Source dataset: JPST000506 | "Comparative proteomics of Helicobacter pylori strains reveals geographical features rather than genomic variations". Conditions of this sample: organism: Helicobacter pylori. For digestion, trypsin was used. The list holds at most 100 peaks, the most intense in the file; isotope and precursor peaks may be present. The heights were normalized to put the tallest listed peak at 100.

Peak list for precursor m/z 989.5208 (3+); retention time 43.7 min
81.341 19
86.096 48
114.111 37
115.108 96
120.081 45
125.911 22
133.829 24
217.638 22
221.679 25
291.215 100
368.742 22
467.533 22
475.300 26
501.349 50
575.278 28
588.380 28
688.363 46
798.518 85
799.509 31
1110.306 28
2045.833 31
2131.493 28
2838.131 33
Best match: [iTRAQ4plex]-SDVEIPATVTAFSFEDDTVPLSPLK[iTRAQ4plex], 90%
Mods: an iTRAQ 4-plex tag on the N-terminus and an iTRAQ 4-plex tag on K25
Calculated mass: 2965.5416 Da
Matched intensity: 63%
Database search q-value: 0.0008
Residues the ladder does not order: S1-E4, P6-V19, P20-L21, P23-L24
What each peak is: y1 (291.215), y3 (501.349), y4 (588.380), y6 (798.518), b4 (575.278), b5 (688.363), imm. L/I (86.096), imm. F (120.081), tag reporter (114.111), tag reporter (115.108)